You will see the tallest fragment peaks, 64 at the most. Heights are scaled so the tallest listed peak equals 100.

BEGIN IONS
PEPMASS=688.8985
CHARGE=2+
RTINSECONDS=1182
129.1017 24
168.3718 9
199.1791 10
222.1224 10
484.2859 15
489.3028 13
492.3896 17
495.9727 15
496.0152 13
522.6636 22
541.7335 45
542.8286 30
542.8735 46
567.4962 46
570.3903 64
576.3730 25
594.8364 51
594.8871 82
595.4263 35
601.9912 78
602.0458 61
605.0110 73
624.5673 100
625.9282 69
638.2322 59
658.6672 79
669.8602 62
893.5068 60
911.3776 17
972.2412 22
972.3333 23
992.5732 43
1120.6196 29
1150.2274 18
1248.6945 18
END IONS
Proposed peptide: KQQVYLQQTLK (90%)
Modifications: none
Share of listed intensity explained: 15%
Backbone bonds with an ion: 5 of 10
Source protein: Uncharacterized protein (SS50377_11129, V6M590)
Protein's organism: Spironucleus salmonicida
Precursor neutral mass: 1375.782 Da
Peak annotations: 129.1017 y1-H2O; 484.2859 b4; 489.3028 y4; 893.5068 y7; 992.5732 y8; 1120.6196 y9; 1248.6945 y10

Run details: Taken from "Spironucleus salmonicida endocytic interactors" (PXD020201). Sampled organism(s): Spironucleus salmonicida. Experimental condition: extract: native anti-HA co-immunoprecipitation eluate. Protein digestion was performed with trypsin. Spectrometer: Orbitrap Fusion Lumos.